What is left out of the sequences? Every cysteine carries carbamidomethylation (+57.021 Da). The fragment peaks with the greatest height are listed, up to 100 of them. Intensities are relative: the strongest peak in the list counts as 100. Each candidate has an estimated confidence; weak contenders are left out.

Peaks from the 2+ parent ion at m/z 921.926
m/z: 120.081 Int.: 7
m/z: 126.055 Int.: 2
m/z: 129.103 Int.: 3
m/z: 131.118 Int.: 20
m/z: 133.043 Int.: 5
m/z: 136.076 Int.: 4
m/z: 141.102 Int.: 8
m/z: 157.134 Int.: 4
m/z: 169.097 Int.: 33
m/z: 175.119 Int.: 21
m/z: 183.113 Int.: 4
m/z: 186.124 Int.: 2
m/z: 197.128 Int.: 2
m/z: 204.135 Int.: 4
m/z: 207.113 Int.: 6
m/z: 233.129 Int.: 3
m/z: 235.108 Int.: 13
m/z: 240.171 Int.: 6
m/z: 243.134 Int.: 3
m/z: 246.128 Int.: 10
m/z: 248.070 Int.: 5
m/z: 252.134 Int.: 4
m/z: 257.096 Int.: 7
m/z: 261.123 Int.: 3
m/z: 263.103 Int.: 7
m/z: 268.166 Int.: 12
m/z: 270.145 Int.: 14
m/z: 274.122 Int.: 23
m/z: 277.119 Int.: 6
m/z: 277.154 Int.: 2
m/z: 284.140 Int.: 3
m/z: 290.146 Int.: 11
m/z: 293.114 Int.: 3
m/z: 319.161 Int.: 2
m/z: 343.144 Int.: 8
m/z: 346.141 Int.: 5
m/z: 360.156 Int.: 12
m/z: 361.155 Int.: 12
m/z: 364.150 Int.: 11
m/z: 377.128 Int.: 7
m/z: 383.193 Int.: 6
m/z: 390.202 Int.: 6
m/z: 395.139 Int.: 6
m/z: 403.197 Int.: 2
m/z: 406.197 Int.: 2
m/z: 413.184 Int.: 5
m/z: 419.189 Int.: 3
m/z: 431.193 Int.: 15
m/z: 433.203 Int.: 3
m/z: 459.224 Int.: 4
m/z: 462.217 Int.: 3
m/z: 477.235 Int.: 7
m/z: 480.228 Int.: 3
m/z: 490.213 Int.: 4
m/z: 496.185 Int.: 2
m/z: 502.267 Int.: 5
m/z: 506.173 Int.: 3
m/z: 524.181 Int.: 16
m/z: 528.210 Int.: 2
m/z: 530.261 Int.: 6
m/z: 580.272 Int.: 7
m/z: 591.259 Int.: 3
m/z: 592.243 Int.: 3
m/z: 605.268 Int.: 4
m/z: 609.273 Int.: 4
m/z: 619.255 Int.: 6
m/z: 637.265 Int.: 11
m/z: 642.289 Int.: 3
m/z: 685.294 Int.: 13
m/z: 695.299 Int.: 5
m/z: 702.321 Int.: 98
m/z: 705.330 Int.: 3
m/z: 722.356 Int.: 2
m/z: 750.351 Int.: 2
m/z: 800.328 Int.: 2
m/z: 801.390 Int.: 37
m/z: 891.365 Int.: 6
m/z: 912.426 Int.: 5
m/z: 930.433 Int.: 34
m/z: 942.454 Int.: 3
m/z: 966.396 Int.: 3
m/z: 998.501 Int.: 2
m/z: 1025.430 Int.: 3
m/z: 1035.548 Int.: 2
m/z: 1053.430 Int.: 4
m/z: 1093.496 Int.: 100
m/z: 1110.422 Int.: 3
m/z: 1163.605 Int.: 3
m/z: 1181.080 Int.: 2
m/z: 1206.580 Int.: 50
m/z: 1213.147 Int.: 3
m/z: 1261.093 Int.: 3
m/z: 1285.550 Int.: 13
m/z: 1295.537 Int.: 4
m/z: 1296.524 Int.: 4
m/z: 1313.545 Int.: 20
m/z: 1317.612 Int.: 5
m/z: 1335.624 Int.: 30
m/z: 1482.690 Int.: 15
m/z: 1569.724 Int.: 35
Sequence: LCSFEIYEVPWEDR [99%]
PTMs: only the fixed ones; Calculated mass: 1841.8294 Da; Matched intensity: 69%; Cleavages seen: 12 of 13; From protein: Cystatin-S (CST4, P01036); Neutral mass: 1841.837 Da; Order not fixed by the main ion series: L1-C2
Explained peaks: y1 = 175.119, y2 = 290.146, y3 = 419.189, y4 = 605.268, y5 = 702.321, y6 = 801.390, y7 = 930.433, y8 = 1093.496, y9 = 1206.580, y10 = 1335.624, y11 = 1482.690, y12 = 1569.724, b2 = 274.122, b3 = 361.155, b5 = 637.265, b6 = 750.351, y5-NH3 = 685.294, y7-H2O = 912.426, y10-H2O = 1317.612, b3-H2O = 343.144, b4-H2O = 490.213, b5-H2O = 619.255, a2 = 246.128, a5 = 609.273, a6 = 722.356, internal VP = 197.128, internal SF-CO = 207.113, internal SF = 235.108, internal EI = 243.134, internal CS = 248.070, internal FE = 277.119, internal IY = 277.154, internal PW = 284.140, internal YE = 293.114, internal SFE-H2O = 346.141, internal SFE = 364.150, internal CSF-H2O = 377.128, internal FEI = 390.202, internal CSF = 395.139, internal EIY = 406.197, internal PWE = 413.184, internal SFEI = 477.235, internal CSFE = 524.181, internal PWED = 528.210, immonium F = 120.081, immonium C(cam) = 133.043, immonium Y = 136.076

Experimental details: Biological source: Homo sapiens. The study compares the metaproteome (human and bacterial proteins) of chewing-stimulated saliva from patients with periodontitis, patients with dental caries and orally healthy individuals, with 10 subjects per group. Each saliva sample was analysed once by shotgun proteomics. Precursor fragmentation: HCD.